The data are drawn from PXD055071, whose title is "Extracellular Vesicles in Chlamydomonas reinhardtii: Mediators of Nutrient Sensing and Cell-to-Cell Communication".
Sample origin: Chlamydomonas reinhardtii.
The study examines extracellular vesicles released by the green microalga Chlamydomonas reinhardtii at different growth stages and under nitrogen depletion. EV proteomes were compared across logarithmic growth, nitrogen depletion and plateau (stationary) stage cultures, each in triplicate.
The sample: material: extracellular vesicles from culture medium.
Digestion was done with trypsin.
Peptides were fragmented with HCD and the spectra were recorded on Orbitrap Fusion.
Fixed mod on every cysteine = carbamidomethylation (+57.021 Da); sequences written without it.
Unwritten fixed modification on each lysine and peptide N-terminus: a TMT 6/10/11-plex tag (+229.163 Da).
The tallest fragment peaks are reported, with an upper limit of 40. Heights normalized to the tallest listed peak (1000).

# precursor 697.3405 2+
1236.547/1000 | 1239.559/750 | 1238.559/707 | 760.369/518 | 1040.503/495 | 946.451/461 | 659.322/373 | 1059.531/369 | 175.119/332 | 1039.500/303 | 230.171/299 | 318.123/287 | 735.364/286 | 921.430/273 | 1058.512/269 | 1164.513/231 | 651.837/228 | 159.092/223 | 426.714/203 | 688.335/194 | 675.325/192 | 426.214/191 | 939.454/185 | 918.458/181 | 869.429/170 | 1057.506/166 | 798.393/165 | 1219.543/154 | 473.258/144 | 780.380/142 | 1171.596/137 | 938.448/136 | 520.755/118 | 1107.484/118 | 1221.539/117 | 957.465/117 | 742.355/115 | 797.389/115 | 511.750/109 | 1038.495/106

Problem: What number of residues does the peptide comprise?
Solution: The peptide has 10 residues.

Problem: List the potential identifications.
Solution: GGEGETWLCR
Estimated probability: 0.99

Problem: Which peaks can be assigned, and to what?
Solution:
* 175.119 = y1
* 735.364 = y5
* 921.430 = y7
* 1107.484 = y9
* 473.258 = b3
* 659.322 = b5
* 760.369 = b6
* 946.451 = b7
* 1059.531 = b8
* 318.123 = y2-NH3
* 742.355 = b6-H2O
* 918.458 = a7
* 688.335 = precursor-H2O(2+)
* 159.092 = Imm-W
* 230.171 = intact tag

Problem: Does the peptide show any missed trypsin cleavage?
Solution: No missed sites.

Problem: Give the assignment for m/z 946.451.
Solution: That's b7 at m/z 946.451, in other words the first 7 residues (GGEGETW), charge 1+.

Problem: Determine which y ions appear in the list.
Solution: y1, y5, y7 and y9.

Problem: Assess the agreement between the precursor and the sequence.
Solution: Calc. m/z 697.3402, error +0.4 ppm.